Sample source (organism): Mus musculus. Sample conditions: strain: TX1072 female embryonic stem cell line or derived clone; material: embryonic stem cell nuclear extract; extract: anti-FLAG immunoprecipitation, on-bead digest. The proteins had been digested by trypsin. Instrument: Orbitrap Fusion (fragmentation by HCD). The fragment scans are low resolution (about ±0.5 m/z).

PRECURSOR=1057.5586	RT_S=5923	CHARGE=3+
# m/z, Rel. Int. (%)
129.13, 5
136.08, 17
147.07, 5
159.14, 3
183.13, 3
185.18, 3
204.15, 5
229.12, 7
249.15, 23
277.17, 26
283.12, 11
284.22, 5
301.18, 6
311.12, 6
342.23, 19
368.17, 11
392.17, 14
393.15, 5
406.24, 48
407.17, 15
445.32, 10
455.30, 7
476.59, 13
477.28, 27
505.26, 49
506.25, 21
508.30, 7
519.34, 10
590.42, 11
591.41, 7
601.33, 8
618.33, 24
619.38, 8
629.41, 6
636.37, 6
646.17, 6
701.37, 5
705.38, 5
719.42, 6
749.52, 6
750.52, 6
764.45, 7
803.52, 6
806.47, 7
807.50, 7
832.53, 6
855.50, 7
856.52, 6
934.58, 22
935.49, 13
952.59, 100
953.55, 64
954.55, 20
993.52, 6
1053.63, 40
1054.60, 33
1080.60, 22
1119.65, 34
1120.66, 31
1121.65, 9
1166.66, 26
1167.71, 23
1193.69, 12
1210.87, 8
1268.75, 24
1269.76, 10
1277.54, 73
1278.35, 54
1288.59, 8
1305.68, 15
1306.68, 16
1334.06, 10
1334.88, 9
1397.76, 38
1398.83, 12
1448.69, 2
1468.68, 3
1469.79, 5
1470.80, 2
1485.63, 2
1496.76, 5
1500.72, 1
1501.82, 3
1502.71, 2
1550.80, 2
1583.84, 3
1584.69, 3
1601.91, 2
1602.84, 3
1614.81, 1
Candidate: YLEVIPFSDIKDEAGNNVLTPPEAIQLGK, 0.99
Bonds covered: 15 of 28 | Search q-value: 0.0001 | Stretches of unproven order: Y1-L2, P6-K11, D12-A14, G15-V18, P22-E23, A24-I25
Ion assignments: [(129.13, "y1-H2O"), (136.08, "imm. Y"), (147.07, "y1"), (159.14, "y3++"), (204.15, "y2"), (249.15, "a2"), (277.17, "b2"), (406.24, "b3"), (407.17, "b3 13C"), (445.32, "y4"), (505.26, "b4"), (506.25, "b4 13C"), (590.42, "a5"), (618.33, "b5"), (619.38, "b5 13C"), (629.41, "y6"), (855.50, "y8"), (934.58, "y9-H2O"), (952.59, "y9"), (1053.63, "y10"), (1054.60, "y10 13C"), (1166.66, "y11"), (1167.71, "y11 13C"), (1277.54, "y24++"), (1305.68, "b11"), (1334.06, "y25++"), (1550.80, "y15"), (1602.84, "b14-H2O")]